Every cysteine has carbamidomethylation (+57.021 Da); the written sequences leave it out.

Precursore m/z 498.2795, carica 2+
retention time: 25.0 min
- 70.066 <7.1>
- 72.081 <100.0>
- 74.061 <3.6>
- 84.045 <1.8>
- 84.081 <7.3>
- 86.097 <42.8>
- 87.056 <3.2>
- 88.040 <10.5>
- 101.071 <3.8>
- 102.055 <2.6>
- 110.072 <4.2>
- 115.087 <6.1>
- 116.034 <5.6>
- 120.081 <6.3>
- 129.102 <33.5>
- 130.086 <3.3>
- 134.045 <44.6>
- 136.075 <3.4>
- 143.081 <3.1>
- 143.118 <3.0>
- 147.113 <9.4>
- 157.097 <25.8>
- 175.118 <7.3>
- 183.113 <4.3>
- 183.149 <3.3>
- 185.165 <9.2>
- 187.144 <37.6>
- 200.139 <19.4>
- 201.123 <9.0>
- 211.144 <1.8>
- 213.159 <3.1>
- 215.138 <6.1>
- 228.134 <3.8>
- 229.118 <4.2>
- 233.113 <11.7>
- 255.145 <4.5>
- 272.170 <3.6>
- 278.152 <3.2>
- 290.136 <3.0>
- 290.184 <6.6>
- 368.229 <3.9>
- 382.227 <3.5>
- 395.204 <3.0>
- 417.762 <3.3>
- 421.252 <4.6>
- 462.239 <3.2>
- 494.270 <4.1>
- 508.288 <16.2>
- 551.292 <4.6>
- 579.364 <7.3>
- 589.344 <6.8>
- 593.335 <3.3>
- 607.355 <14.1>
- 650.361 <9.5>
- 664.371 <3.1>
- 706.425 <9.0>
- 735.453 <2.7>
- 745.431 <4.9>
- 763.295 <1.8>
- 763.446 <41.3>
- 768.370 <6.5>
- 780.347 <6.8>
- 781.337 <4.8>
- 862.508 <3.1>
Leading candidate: IVAHSVVGVD (confidence 0.99)
Modified residues: none
Chemical formula: C44H74N12O14
Theoretical neutral mass: 994.5447 Da
Intensity explained: 64%
Bonds covered: 7 of 9
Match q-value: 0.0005
Neutral mass: 994.544 Da
Marked peaks:
mz,ion
72.081,immonium V
86.097,immonium L/I
88.040,immonium D
110.072,immonium H
116.034,y(1)-18
129.102,int(VG-28)
134.045,y(1)
157.097,int(VG)
185.165,a(2)
213.159,b(2)
233.113,y(2)
290.136,y(3)
382.227,b(8)^2
395.204,int(VAHS)
421.252,b(4)
508.288,b(5)
579.364,a(6)
589.344,b(6)-18
607.355,b(6)
706.425,b(7)
735.453,a(8)
745.431,b(8)-18
763.446,b(8)
862.508,b(9)

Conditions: The sample material stems from Psylliodes chrysocephalus. Sample conditions: material: whole body, adult females (pool of 4). Cleavage enzyme: trypsin. Spectra from Q Exactive, fragmentation method HCD.